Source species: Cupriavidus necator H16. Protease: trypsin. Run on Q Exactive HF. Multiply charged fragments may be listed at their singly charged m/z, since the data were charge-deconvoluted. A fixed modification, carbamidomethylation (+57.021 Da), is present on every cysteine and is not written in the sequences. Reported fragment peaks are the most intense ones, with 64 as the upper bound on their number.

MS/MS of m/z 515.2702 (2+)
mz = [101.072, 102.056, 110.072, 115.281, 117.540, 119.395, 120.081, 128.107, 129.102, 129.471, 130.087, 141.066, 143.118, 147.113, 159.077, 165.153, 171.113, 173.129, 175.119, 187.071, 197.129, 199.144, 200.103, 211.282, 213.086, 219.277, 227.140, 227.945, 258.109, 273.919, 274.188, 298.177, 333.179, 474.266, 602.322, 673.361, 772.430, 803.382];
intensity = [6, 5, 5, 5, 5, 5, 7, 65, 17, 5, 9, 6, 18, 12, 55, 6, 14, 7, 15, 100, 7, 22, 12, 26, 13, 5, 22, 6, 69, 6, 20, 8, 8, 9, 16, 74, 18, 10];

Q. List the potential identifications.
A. DAAVAQAEVR, 99%

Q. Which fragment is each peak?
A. [(175.12, "y1"), (274.19, "y2"), (474.27, "y4"), (602.32, "y5"), (673.36, "y6"), (772.43, "y7"), (187.07, "b2"), (258.11, "b3"), (159.08, "a2"), (143.12, "int AV-CO"), (171.11, "int AV"), (200.10, "int AQ"), (101.07, "immonium Q"), (102.06, "immonium E")]

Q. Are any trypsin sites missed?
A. The peptide contains none.

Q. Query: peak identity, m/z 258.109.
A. That peak, m/z 258.109, is b3: the first 3 residues (DAA), charge 1+.

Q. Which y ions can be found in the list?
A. y1, y2, y4, y5, y6 and y7.